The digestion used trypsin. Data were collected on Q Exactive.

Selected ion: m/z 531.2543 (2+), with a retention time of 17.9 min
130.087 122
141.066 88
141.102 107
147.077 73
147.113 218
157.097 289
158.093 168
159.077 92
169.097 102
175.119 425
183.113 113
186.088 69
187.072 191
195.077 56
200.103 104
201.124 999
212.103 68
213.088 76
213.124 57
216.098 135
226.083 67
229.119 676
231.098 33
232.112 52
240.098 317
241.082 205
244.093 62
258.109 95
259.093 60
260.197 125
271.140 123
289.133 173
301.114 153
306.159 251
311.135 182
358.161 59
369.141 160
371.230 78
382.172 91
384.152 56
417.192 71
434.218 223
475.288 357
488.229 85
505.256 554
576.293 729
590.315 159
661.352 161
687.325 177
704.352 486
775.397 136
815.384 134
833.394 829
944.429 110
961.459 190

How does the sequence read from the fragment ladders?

The precursor, m/z 531.2543 with charge state 2+, has neutral mass 1060.494 Da.

Reading from the C-terminal end, the y series starts at water plus a proton (19.018):
y1 175.119: +156.101 = R
y2 306.159: +131.040 = M
y3 434.218: +128.059 = Q
y4 505.256: +71.038 = A
y5 576.293: +71.037 = A
y6 704.352: +128.059 = Q
y7 833.394: +129.042 = E
MH+ - last y ion: 228.11 = a gap consistent with D + L/I, or E + V, or M + P

b ladder as read from the N-terminus, with a proton (1.007) as the base:
b2 229.119: +228.112 = a gap consistent with D + L/I, or E + V, or M + P
b3 358.161: +129.042 = E

Putting the steps together: <228.112>EQAAQMR. This is not a full sequence.

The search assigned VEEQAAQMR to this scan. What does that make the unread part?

228.112 Da is VE, whose residues add up to 228.111.
Whole peptide: calculated 1060.497 Da, measured 1060.494.

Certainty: very high, 99%
Annotated peaks:
- 158.093: y1-17
- 175.119: y1
- 200.103: int QA
- 201.124: a2
- 229.119: b2
- 231.098: int EE-28
- 240.098: int EQ-18
- 241.082: int EE-18
- 258.109: int EQ
- 259.093: int EE
- 271.140: int QAA
- 289.133: y2-17
- 306.159: y2
- 358.161: b3
- 417.192: y3-17
- 434.218: y3
- 488.229: y4-17
- 505.256: y4
- 576.293: y5
- 687.325: y6-17
- 704.352: y6
- 815.384: y7-18
- 833.394: y7
- 944.429: y8-18